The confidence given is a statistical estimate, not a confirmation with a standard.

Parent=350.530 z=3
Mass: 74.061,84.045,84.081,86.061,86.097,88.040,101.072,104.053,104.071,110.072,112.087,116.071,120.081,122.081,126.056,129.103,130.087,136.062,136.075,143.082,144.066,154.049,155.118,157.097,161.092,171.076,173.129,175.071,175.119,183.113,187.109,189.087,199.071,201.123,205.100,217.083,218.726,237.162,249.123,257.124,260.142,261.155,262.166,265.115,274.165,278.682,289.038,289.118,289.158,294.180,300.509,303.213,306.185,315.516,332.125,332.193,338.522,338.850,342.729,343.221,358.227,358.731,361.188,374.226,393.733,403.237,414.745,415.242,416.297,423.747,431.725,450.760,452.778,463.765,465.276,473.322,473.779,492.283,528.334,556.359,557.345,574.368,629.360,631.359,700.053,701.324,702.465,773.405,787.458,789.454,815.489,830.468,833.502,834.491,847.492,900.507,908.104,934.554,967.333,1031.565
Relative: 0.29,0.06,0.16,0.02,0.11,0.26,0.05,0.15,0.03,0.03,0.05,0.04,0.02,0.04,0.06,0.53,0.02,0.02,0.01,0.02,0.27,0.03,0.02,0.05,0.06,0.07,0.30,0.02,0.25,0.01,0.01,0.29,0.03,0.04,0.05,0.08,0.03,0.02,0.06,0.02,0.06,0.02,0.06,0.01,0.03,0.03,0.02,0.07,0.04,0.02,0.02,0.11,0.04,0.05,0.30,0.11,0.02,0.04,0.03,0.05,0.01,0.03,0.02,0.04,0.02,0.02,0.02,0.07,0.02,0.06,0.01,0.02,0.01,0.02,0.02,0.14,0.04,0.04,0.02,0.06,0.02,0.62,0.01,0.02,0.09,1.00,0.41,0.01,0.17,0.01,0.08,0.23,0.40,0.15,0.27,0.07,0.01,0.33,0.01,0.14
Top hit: DTMKTGLKR
Estimated confidence: firm, 99%
Chemical formula: C43H80N14O14S
Theoretical neutral mass: 1048.5699 Da
Share of listed intensity explained: 42%
Cleavages seen: 8 of 8
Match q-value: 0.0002
Measured neutral mass: 1048.568 Da
Order taken from the database: none
Annotated peaks: 574.368 (y5) | 702.465 (y6) | 833.502 (y7) | 934.554 (y8) | 189.087 (a2) | 74.061 (immonium T) | 88.040 (a1) | 175.119 (y1) | 84.081 (immonium K-NH3) | 104.053 (immonium M) | 473.322 (y4) | 86.097 (immonium L/I) | 303.213 (y2) | 217.083 (b2) | 815.489 (y7-H2O) | 556.359 (y5-H2O) | 112.087 (immonium R-NH3) | 343.221 (y6-NH3++) | 199.071 (b2-H2O) | 342.729 (y6-H2O++) | 278.682 (y5-H2O++) | 416.297 (y3) | 557.345 (y5-NH3) | 237.162 (y4++)

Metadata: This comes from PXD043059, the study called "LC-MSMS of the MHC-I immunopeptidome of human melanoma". The biological material was derived from Homo sapiens. The sample: extract: MHC class I immunoprecipitated peptides. No protease step here; the peptides were measured undigested. The mass spectrometer used for acquisition was orbitrap.